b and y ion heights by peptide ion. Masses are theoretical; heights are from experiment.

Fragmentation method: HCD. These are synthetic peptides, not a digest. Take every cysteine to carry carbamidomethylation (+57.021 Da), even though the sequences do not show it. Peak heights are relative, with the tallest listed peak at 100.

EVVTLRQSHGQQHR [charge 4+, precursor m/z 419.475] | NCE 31
156.593	1	y2++
175.119	13	y1
229.118	1	b2
284.651	1	y4++
312.178	4	y2
313.162	7	y5++
328.187	1	b3
378.527	4	y9+++
381.691	5	y6++
416.222	16	y10+++
425.207	2	y7++
429.234	1	b4
440.236	10	y3
449.904	100	y11+++
455.241	1	b12+++
482.927	63	y12+++
489.237	1	y8++
500.927	1	b13+++
515.950	2	y13+++
554.299	1	b10++
567.287	3	y9++
568.295	7	y4
623.829	8	y10++
625.316	25	y5
674.353	15	y11++
723.887	1	y12++
762.375	1	y6
849.407	1	y7
977.466	1	y8

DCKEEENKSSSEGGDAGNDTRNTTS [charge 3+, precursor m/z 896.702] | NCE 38
207.098	7	y2
276.065	49	b2
404.160	9	b3
517.216	8	b8++
533.202	31	b4
578.289	9	y5
662.245	10	b5
679.337	100	y6
794.364	19	y7
826.821	9	b15++
905.331	13	b7
908.407	22	y8
949.410	8	y19++
965.428	71	y9
1036.465	63	y10
1133.959	12	b21++
1208.514	13	y12
1265.535	39	y13

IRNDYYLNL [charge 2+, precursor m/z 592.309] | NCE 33
132.102	10	y1
246.145	18	y2
250.135	2	b4++
270.192	2	b2
359.229	1	y3
384.235	1	b3
499.262	41	b4
662.326	63	b5
825.389	100	b6
938.473	39	b7
1052.516	18	b8

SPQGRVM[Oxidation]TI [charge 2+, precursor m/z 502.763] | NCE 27
132.102	5	y1
185.092	22	b2
233.150	19	y2
313.151	5	b3
380.185	2	y3
386.692	13	b7++
410.721	8	y7++
437.216	17	b8++
459.247	100	y8++
479.253	1	y4
526.273	6	b5
625.342	6	b6
635.354	3	y5
692.376	48	y6
772.377	18	b7
820.435	48	y7
873.425	5	b8
917.487	2	y8

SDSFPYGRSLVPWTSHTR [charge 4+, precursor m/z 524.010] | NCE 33
175.119	20	y1
203.066	65	b2
207.116	84	y3++
250.632	4	y4++
276.167	4	y2
290.098	23	b3
301.156	4	y5++
394.196	3	y6++
413.226	13	y3
442.722	87	y7++
466.253	2	y12+++
500.258	36	y4
552.958	28	y14+++
601.305	92	y5
653.825	4	b12++
670.365	3	y11++
698.876	19	y12++
780.408	37	y13++
787.385	44	y6
828.934	100	y14++
884.437	90	y7
902.468	3	y15++
983.506	3	y8

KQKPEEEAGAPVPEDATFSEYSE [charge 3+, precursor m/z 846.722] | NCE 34
148.060	59	y1
235.092	100	y2
257.161	8	b2
370.701	1	b6++
385.256	9	b3
398.156	16	y3
435.222	2	b7++
470.740	5	b8++
482.309	2	b4
499.251	6	b9++
534.770	25	b10++
583.296	24	b11++
611.351	3	b5
632.830	37	b12++
740.394	4	b6
745.878	3	b14++
761.299	1	y6
803.391	5	b15++
838.910	7	b16++
869.436	5	b7
889.434	5	b17++
940.473	8	b8
962.968	2	b18++
997.495	7	b9
1006.484	2	b19++
1068.532	30	b10
1071.005	3	b20++
1152.537	1	b21++
1165.585	2	b11
1264.653	17	b12
1274.506	5	y11

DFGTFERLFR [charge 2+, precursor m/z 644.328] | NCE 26
175.119	8	y1
263.103	3	b2
320.124	1	b3
322.187	1	y2
421.172	2	b4
484.769	1	y7++
513.280	3	y8++
586.814	100	y9++
591.373	3	y4
697.283	1	b6
966.468	1	b8
1025.553	1	y8
1113.536	5	b9